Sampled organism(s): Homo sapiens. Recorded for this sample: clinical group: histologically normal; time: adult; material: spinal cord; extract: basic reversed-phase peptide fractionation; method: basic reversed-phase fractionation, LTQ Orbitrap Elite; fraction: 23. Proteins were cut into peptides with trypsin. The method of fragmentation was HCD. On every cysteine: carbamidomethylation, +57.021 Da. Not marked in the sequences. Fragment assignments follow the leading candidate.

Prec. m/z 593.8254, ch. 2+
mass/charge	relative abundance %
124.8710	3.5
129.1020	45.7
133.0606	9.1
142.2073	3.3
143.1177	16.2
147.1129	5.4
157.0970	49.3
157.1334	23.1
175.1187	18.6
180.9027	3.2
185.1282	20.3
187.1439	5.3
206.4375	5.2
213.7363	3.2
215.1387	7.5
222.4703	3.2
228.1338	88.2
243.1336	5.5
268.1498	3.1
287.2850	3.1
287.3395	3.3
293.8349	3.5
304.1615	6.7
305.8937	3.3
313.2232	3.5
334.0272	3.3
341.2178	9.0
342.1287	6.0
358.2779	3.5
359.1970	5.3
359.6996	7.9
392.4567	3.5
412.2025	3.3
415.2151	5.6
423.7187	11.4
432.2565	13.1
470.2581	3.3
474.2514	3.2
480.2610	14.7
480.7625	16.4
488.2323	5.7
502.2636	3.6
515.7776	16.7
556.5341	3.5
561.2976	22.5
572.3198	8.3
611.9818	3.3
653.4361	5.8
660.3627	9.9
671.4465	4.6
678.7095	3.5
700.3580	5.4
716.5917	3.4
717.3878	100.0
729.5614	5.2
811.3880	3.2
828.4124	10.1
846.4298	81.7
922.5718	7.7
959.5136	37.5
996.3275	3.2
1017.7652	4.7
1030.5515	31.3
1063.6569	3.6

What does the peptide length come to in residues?
10 residues in total.

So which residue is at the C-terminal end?
R, arginine.

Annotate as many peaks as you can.
y1 +R (175.1187), y2 +E (304.1615), y3 +K (432.2565), y4 +E (561.2976), y5 +V (660.3627), y6 +G (717.3878), y6^2 (359.1970), y7 +E (846.4298), y7^2 (423.7187), y8 +L (959.5136), y8^2 (480.2610), y9 +A (1030.5515), y9^2 (515.7776), b1 +[Carbamyl]-L (157.0970), b2 +A (228.1338), b3 +L (341.2178), b4 +E (470.2581), y6-NH3 (700.3580), y7-H2O (828.4124), a1 (129.1020), a3 (313.2232), internal AL-CO (157.1334), internal AL (185.1282), internal LE-CO (215.1387), internal LE (243.1336), y8^2+i (480.7625)

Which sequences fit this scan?
[Carbamyl]-LALEGVEKER
Confidence in the match: 99%

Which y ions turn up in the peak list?
y1, y2, y3, y4, y5, y6, y7, y8 and y9.